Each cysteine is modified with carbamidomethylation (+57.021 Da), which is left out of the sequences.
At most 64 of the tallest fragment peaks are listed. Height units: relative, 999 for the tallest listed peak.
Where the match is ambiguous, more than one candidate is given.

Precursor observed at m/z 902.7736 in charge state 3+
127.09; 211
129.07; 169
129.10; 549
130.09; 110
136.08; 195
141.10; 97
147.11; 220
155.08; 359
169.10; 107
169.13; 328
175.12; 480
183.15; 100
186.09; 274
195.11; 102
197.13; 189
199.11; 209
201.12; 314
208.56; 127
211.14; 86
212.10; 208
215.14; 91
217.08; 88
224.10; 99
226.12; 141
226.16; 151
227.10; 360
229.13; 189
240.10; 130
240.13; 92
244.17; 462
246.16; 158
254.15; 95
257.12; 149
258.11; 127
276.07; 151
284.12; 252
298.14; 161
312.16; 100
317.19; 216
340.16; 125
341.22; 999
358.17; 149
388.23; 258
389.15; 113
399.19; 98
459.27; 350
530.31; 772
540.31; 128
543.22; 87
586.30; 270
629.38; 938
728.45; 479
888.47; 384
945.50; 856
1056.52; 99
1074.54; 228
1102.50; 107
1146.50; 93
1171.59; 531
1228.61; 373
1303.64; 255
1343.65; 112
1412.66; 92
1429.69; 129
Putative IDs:
1. GAGATSSTDSLDTLSNGPEGCVVAAAAAR, secure, 99%
Theoretical neutral mass: 2705.2563 Da
Explained intensity: 69%
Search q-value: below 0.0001
Species: Felis catus
Measured neutral mass: 2705.299 Da
Peak annotations:
m/z 175.12: y1
m/z 246.16: y2
m/z 317.19: y3
m/z 388.23: y4
m/z 459.27: y5
m/z 530.31: y6
m/z 629.38: y7
m/z 728.45: y8
m/z 888.47: y9
m/z 945.50: y10
m/z 1074.54: y11
m/z 1171.59: y12
m/z 586.30: y12^2+
m/z 1228.61: y13
m/z 1429.69: y15
m/z 129.07: b2
m/z 186.09: b3
m/z 257.12: b4
m/z 358.17: b5
m/z 229.13: y2-NH3
m/z 1056.52: y11-H2O
m/z 1412.66: y15-NH3
m/z 340.16: b5-H2O
m/z 1146.50: b13-H2O
m/z 127.09: GP-CO internal
m/z 155.08: GP internal
m/z 197.13: TL-H2O internal
m/z 199.11: PE-CO internal
m/z 201.12: SL internal
m/z 215.14: TL internal
m/z 217.08: TD internal
m/z 227.10: PE internal
m/z 284.12: GPE internal
m/z 341.22: VVAA internal

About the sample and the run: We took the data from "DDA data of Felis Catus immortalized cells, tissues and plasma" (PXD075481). Organism of origin: Felis catus. Sample details: material: brain tissue; health: healthy. Peptides were generated by digestion with trypsin. These are HCD spectra acquired on Q Exactive HF.